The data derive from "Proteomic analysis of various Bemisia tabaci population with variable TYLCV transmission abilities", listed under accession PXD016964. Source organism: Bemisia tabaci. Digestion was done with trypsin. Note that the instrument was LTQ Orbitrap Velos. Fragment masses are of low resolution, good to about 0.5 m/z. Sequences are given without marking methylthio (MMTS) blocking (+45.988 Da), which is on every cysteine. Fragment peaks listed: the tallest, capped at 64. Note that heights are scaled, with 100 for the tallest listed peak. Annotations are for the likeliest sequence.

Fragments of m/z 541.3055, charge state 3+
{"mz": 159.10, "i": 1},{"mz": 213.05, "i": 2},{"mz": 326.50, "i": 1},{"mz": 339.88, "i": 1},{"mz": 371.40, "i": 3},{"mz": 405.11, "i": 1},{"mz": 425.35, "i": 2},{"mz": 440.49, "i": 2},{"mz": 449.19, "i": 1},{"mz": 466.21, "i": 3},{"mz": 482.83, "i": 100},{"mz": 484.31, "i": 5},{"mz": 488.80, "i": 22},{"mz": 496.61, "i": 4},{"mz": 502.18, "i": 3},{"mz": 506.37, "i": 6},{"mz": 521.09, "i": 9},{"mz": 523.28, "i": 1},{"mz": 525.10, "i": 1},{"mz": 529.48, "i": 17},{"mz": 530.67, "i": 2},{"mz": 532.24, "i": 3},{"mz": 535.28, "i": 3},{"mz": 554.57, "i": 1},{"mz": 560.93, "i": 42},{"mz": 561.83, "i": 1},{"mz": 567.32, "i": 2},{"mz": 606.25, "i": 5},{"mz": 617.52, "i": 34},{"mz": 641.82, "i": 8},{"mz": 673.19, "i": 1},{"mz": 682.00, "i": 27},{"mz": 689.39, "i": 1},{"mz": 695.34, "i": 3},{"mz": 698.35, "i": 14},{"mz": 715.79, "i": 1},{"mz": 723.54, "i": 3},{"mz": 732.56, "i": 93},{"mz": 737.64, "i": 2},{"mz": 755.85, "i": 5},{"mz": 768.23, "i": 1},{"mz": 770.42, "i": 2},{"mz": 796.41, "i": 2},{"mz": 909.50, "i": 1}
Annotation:
  213.05 y3++ +LHR
  567.32 y5 +AA
  695.34 y6 +Q
  532.24 y10++
  560.93 y11++ +G
  617.52 y12++ +L
  682.00 y13++ +E
  732.56 y14++ +T
  488.80 y14+++
  502.18 b5
  723.54 y14-H2O++
  482.83 y14-H2O+++
  484.31 b5-H2O
  796.41 b9-H2O
  535.28 precursor-H2O+++
Possible peptides:
1. SATELGALAIQAALHR [99%]
Modifications: none | Molecular formula: C70H120N22O22 | Monoisotopic mass: 1620.8948 Da | Intensity explained: 77% | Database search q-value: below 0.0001 | Protein match: Acetyl-CoA acetyltransferase, mitochondrial (BEMITA_LOCUS9651, A0A9P0G5I0) | Protein positions: 41-56 | Precursor neutral mass: 1620.895 Da | Order taken from the database: S1-A2, A7-I10, L14-R16